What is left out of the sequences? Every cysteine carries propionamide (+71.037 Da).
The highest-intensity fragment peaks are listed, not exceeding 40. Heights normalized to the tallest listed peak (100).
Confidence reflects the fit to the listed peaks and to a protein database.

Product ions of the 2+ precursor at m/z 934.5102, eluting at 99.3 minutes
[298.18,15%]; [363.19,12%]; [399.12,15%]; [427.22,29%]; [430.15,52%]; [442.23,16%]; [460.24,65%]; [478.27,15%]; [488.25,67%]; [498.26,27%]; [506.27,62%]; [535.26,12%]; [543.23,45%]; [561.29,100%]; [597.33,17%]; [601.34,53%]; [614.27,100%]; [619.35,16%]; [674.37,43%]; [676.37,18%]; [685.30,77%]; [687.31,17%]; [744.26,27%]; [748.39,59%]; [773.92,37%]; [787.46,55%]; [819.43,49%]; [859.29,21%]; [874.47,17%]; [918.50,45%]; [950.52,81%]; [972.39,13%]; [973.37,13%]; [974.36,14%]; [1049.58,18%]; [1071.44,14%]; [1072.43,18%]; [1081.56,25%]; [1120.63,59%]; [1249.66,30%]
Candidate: [Glu->pyro-Glu]-EPLPSLEAVYLITPSEK
ID confidence: moderate, 75%
Not ruled out: none of these - very low, 25%
Fragment ions: y3 (363.19); y4 (460.24); y5 (561.29); y6 (674.37); y7 (787.46); y8 (950.52); y9 (1049.58); y10 (1120.63); y11 (1249.66); y14++ (773.92); b5 (506.27); b6 (619.35); b7 (748.39); b8 (819.43); b9 (918.50); b10 (1081.56); y4-H2O (442.23); b5-H2O (488.25); b6-H2O (601.34); a5 (478.27); int(PSLE) (427.22); int(PSLEA) (498.26)

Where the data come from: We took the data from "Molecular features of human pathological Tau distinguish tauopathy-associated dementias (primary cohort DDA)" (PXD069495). The sample derives from Homo sapiens. Proteolytic enzyme: trypsin. Instrument of acquisition: timsTOF Pro.